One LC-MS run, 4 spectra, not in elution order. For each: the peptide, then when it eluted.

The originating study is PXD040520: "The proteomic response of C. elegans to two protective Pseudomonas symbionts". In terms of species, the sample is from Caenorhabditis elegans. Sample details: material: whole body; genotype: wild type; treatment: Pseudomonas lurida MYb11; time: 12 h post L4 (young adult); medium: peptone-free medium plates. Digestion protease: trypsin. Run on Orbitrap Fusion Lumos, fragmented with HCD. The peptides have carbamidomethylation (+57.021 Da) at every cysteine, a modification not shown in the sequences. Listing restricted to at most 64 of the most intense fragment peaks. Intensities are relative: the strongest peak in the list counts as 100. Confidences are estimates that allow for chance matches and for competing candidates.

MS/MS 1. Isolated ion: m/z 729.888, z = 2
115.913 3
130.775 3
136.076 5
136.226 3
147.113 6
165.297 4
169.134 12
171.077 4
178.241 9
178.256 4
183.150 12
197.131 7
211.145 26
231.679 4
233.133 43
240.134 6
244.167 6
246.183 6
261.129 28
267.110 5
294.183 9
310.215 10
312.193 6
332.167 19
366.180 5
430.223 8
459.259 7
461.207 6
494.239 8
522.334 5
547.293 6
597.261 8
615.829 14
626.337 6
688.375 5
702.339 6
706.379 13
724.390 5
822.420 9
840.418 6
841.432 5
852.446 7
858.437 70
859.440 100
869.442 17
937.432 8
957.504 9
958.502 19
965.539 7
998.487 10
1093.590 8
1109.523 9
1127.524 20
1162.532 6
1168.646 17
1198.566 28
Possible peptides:
#1 VEHQLQSDIYVK, strong, 90%
Ions assigned: Y immonium 136.076, y_1 147.113, y_2 246.183, b_3 366.180, b_4 494.239, y_4 522.334, y_9²⁺ 547.293, y_10²⁺ 615.829, y_6-H2O 706.379, y_6 724.390, b_7 822.420, y_7 852.446, b_8 937.432, y_8 965.539, y_9 1093.590
RT: 66.4 min

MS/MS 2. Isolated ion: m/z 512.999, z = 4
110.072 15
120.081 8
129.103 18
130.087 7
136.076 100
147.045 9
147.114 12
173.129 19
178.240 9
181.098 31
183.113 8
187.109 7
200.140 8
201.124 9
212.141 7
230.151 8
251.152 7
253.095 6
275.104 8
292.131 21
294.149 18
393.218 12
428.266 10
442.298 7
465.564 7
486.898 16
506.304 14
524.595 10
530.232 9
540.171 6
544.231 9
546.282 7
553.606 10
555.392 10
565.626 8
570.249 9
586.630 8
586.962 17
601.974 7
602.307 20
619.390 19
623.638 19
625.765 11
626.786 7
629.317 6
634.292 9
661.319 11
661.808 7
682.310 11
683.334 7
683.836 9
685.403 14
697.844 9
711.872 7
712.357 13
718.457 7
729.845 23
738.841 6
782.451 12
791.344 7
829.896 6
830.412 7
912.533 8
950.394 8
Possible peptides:
#1 YQVSIHDN(deam)GDHYLLVM(ox)K, strong, 95%
Ions assigned: H immonium 110.072, y_1-H2O 129.103, y_1-NH3 130.087, Y immonium 136.076, y_1 147.114, internal SI-CO 173.129, internal SI-H2O 183.113, internal VS 187.109, internal SI 201.124, y_2-CH4SO 230.151, internal IH 251.152, internal HD 253.095, b_2-NH3 275.104, b_2 292.131, y_2 294.149, y_3 393.218, y_12³⁺ 486.898, y_4 506.304, y_13³⁺ 524.595, y_9²⁺ 546.282, y_14³⁺ 553.606, y_5-CH4SO 555.392, y_15³⁺ 586.630, y_15³⁺ iso1 586.962, y_5 619.390, b_11-NH3²⁺ 625.765, y_16³⁺ 629.317, y_11²⁺ 661.319, y_12-CH4SO²⁺ 697.844, y_6-CH4SO 718.457, y_12²⁺ 729.845, y_6 782.451, y_14²⁺ 829.896
RT: 100.6 min

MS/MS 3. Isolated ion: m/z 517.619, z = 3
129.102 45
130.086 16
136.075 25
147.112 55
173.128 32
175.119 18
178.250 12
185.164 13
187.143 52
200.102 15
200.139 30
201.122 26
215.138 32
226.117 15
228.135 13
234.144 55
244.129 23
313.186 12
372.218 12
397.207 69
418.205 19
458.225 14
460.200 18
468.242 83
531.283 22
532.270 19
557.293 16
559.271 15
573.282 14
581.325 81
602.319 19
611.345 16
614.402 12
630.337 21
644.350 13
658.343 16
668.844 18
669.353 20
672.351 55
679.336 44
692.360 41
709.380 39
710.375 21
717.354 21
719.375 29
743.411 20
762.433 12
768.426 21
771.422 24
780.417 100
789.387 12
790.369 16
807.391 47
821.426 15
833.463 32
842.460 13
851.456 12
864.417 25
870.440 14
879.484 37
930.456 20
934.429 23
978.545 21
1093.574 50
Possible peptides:
#1 ITN(deam)KDVVAQLAYSK, very strong, 99%
Ions assigned: y_1-H2O 129.102, y_1-NH3 130.086, Y immonium 136.075, y_1 147.112, a_2 187.143, internal AQ 200.102, b_2 215.138, y_4-NH3²⁺ 226.117, y_2 234.144, internal N(deam)K 244.129, internal AQL 313.186, y_3 397.207, internal N(deam)KDV 458.225, internal TN(deam)KD 460.200, y_4 468.242, b_5 573.282, y_5 581.325, y_11²⁺ 611.345, y_12²⁺ 668.844, b_6 672.351, y_6-NH3 692.360, y_6 709.380, y_13-H2O²⁺ 710.375, y_13²⁺ 719.375, b_7 771.422, y_7 780.417, b_8 842.460, y_8 879.484, y_9 978.545, y_10 1093.574
RT: 97.5 min

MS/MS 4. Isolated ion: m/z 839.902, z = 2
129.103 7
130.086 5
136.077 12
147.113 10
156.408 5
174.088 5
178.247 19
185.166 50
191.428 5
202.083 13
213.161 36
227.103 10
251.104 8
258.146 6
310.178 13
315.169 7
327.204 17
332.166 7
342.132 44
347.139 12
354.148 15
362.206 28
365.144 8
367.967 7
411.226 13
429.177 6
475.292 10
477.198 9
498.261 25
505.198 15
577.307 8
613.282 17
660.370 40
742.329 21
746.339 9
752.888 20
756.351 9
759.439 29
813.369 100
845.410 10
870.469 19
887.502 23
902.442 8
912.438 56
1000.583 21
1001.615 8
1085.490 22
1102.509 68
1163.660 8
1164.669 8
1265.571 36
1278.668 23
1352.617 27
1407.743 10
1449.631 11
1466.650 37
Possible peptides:
#1 VLNSYW(kyn)VAEDSTYK, strong, 90%
Ions assigned: y_1-H2O 129.103, y_1-NH3 130.086, Y immonium 136.077, y_1 147.113, internal NS-CO 174.088, a_2 185.166, internal NS 202.083, b_2 213.161, internal SY 251.104, y_2 310.178, internal LNS 315.169, b_3 327.204, internal NSY-H2O 347.139, internal YW(kyn) 354.148, internal NSY 365.144, y_3 411.226, y_4 498.261, b_5 577.307, y_5 613.282, y_6 742.329, y_7 813.369, y_8 912.438, y_9-NH3 1085.490, y_9 1102.509, y_10 1265.571, y_11 1352.617, y_12-NH3 1449.631, y_12 1466.650
RT: 108.4 min